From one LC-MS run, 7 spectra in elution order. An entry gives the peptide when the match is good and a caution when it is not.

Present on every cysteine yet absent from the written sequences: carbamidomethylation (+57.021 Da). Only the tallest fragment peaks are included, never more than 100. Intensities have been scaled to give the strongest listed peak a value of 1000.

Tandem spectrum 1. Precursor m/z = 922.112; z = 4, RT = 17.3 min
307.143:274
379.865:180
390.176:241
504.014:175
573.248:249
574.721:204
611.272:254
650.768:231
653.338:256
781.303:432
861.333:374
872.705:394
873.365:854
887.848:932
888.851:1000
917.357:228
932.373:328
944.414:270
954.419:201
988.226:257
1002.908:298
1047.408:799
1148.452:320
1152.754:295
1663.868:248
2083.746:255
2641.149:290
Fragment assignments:
b16++: 887.848
y8: 1047.408
y6: 861.333
y7: 932.373
y9: 1148.452
y2: 307.143
b17++: 944.414
y4: 573.248
b3: 390.176
y9++: 574.721
Candidate sequences:
  KTCPEGSEASHDTCVDIDECENTDACQHECK at M+3 (confidence 85%)
Intensity explained: 41%
Residues whose order the peaks leave open: K1-C3, P4-D16, D18-N22, C26-Q27, H28-E29, C30-K31

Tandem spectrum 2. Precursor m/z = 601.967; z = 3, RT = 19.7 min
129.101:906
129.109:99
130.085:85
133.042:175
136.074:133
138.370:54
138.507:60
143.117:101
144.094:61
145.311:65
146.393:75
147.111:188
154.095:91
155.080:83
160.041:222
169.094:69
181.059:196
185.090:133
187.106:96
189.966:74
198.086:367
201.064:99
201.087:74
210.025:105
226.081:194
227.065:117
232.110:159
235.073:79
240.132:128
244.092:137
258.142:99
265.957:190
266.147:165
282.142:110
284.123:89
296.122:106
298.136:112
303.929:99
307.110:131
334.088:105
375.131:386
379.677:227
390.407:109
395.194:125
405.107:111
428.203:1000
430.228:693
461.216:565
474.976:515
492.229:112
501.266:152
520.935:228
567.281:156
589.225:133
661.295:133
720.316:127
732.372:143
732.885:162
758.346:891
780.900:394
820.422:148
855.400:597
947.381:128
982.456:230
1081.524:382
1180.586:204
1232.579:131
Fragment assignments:
y1-H2O: 129.101
y4: 430.228
y15++: 780.900
y10: 1081.524
y9: 982.456
y15+++: 520.935
y11: 1180.586
b2-H2O: 226.081
y1: 147.111
y5: 501.266
y14++: 732.372
b2: 244.092
b2-NH3: 227.065
int. PPS: 282.142
y2-H2O: 258.142
int. PGE: 284.123
y1-NH3: 130.085
Candidate sequences:
  QDPPSVVVTS(fo)HQAPGEK (confidence 45%)
  QDPPSVVVT(fo)SHQAPGEK (confidence 40%)
These differ only in where the modification sits.

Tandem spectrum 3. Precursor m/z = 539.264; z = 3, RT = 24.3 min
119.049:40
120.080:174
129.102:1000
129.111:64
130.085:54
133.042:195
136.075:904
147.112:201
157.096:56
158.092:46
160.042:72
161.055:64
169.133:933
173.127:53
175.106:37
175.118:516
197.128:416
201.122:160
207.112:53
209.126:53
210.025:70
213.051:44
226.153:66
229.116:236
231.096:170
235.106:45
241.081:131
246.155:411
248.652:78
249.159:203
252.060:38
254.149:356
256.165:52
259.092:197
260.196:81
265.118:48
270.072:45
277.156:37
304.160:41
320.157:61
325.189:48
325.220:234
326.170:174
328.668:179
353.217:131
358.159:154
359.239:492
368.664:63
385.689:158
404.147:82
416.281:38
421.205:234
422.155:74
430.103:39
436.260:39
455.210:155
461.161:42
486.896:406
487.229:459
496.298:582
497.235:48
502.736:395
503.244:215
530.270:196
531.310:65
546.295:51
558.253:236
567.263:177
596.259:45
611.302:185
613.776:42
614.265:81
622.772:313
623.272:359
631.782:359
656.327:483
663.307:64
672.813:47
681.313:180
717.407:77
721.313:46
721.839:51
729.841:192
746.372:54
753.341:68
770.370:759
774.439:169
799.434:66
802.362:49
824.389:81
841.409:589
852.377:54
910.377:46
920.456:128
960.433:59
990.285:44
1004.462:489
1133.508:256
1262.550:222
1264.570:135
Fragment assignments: no ion series assigned
Candidate sequences: unassigned

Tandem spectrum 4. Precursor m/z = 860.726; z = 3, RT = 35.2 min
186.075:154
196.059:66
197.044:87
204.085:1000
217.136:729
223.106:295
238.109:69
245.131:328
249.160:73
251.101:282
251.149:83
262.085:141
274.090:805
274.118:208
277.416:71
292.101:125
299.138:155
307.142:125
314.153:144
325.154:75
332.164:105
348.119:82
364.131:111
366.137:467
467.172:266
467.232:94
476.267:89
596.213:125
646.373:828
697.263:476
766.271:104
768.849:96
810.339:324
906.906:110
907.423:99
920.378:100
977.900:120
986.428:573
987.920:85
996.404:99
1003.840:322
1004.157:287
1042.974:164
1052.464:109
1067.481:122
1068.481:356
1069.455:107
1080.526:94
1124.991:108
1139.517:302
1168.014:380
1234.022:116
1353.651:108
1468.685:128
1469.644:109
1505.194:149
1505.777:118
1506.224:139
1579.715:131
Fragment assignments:
a2: 217.136
y16++: 986.428
y5: 697.263
y19++: 1168.014
b2: 245.131
y6: 810.339
y9: 1139.517
y3: 467.172
y17++: 1042.974
b3-H2O: 314.153
y13-NH3: 1579.715
y12: 1468.685
y4: 596.213
y2: 307.142
y16-NH3++: 977.900
y11: 1353.651
b3: 332.164
Candidate sequences:
  IMSYICSQQDTLSNKITECCK at M+1 (confidence 99%)
Intensity explained: 36%
Residues whose order the peaks leave open: I1-M2, C6-Q9, T11-L12, S13-K15, C20-K21

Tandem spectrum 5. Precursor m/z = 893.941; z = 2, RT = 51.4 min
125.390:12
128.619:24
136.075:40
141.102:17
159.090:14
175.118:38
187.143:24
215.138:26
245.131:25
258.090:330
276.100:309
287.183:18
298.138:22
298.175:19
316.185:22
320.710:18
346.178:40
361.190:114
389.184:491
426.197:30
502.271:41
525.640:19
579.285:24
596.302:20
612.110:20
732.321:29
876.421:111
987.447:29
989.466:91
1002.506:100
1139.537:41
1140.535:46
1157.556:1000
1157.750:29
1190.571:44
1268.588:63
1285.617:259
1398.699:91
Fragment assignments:
y11: 1157.556
b3: 389.184
b2-H2O: 258.090
b2: 276.100
y12: 1285.617
a3: 361.190
y13: 1398.699
y9: 989.466
y12-NH3: 1268.588
y11-NH3: 1140.535
b4: 502.271
y11-H2O: 1139.537
Imm-Y: 136.075
y1: 175.118
y6: 732.321
int. ML: 245.131
y11++: 579.285
Candidate sequences:
  (carb)-TMLLQPAGSLGSYSYR (confidence 40%)

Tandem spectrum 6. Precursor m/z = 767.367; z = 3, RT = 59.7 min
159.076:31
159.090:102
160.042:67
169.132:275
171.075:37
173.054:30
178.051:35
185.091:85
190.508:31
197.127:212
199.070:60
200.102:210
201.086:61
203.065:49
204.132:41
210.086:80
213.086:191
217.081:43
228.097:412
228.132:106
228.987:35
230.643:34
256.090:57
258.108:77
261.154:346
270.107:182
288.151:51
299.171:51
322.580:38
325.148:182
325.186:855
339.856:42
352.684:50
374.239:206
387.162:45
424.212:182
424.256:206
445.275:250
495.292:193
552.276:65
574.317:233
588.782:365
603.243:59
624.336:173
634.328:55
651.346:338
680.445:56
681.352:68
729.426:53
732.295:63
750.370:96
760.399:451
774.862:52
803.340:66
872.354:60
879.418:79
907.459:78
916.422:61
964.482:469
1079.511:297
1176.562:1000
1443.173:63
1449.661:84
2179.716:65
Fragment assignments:
y11: 1176.562
int. QPV: 325.186
y9: 964.482
y7: 760.399
b2: 228.097
y11++: 588.782
y3: 261.154
b6: 651.346
y10: 1079.511
int. PV-CO: 169.132
y5: 445.275
y6: 574.317
int. PV: 197.127
a2: 200.102
y4: 374.239
int. PVQV: 424.256
int. PVQVA: 495.292
int. PD: 213.086
int. PDG: 270.107
b3: 325.148
b4: 424.212
int. PVQVAE: 624.336
int. VQ: 228.132
Imm-W: 159.090
int. PD-CO: 185.091
y14: 1449.661
b2-H2O: 210.086
y8: 907.459
int. AEG: 258.108
b5: 552.276
int. PDGFWE: 732.295
int. AE: 201.086
int. SE-H2O: 199.070
int. QVA: 299.171
int. WEA: 387.162
int. SE: 217.081
y2: 204.132
int. DG: 173.054
Candidate sequences:
  (fo)-AQPVQVAEGSEPDGFWEALGGK (confidence 85%)
Intensity explained: 86%
Residues whose order the peaks leave open: A1-Q2, A7-E8, G9-E11, G21-K22

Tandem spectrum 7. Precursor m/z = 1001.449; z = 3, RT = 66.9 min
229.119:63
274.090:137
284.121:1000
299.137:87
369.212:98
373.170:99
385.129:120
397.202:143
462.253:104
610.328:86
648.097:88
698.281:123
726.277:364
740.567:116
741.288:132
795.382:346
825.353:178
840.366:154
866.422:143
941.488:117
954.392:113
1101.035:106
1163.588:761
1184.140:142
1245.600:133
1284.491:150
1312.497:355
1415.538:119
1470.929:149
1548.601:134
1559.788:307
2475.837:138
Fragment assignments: no ion series assigned
Candidate sequences: none found

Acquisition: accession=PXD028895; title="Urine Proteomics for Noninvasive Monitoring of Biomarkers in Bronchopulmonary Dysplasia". Species sampled: Homo sapiens. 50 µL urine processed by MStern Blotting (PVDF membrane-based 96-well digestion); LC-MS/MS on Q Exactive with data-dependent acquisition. Recorded for this sample: material: urine; time: within 72 hours of birth; extract: MStern Blotting tryptic digest. The digesting enzyme was trypsin. Data were collected with HCD fragmentation on Q Exactive.